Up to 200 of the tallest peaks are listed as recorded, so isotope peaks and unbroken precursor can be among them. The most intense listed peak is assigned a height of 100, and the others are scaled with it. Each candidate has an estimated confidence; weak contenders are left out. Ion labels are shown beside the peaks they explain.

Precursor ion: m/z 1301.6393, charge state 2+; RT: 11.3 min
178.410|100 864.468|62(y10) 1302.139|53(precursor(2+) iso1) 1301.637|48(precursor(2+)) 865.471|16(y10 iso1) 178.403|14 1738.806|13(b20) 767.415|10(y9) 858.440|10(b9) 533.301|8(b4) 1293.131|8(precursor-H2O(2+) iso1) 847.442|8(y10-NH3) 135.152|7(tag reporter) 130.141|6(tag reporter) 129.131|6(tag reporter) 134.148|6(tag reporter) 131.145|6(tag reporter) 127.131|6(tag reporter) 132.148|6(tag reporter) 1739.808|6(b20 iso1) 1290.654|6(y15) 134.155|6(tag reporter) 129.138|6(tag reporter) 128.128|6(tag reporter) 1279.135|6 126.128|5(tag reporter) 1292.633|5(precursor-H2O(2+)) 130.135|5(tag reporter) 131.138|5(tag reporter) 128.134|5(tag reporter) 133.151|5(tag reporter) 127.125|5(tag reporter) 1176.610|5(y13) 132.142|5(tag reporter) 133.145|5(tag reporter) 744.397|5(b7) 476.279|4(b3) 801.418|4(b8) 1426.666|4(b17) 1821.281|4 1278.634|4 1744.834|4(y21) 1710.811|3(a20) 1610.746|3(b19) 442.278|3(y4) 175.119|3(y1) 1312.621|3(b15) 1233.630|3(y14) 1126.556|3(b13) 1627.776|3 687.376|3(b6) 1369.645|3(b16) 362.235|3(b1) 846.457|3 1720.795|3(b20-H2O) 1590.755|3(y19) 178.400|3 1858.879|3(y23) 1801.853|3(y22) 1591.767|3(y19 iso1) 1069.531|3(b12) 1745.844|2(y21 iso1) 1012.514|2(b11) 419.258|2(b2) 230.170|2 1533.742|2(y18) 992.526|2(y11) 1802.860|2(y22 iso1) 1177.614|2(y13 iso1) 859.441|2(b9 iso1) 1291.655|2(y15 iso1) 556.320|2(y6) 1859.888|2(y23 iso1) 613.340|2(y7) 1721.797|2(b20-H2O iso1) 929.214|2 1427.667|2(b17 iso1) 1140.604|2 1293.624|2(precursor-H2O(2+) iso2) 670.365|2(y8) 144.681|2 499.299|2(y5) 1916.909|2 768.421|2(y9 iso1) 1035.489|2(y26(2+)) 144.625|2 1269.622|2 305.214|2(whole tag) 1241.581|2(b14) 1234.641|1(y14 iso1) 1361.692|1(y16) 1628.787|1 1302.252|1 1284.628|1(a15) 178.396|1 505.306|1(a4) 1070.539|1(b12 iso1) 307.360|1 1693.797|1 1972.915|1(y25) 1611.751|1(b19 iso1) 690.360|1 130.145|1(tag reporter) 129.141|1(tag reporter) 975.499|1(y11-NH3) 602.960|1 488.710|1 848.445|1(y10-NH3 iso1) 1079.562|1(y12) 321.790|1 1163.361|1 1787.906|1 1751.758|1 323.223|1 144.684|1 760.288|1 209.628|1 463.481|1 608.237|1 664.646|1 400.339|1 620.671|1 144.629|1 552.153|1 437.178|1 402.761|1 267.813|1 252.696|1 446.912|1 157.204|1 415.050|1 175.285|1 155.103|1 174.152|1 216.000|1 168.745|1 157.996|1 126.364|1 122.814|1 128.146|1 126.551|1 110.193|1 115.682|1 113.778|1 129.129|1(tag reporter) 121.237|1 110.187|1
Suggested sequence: [TMTpro]-GGGGPGGGGPGGGS[Formyl]AGGPSQPPGGGGPGIR, probability 90%
PTMs: a TMTpro tag on the N-terminus and formylation on S14 | Explained intensity: 72% | Bonds covered: 26 of 29 | Protein: Far upstream element-binding protein 2 (KHSRP, Q92945) | Residues: 41-70 | Precursor neutral mass: 2601.264 Da | Order taken from the database: P10-G11, P27-I29

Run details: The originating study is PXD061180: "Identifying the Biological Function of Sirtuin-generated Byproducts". Taxon: Homo sapiens. The sample: strain: HCT116; material: cell lysate; extract: soluble fraction after 48-58 °C heat gradient; multiplexed treatments: water control, O-acetyl-ADP-ribose, ADP-ribose, nicotinamide, NAD, AMP (1 mM each). Proteins were proteolysed with trypsin. MS2 spectra: HCD, acquired on Orbitrap Fusion Lumos.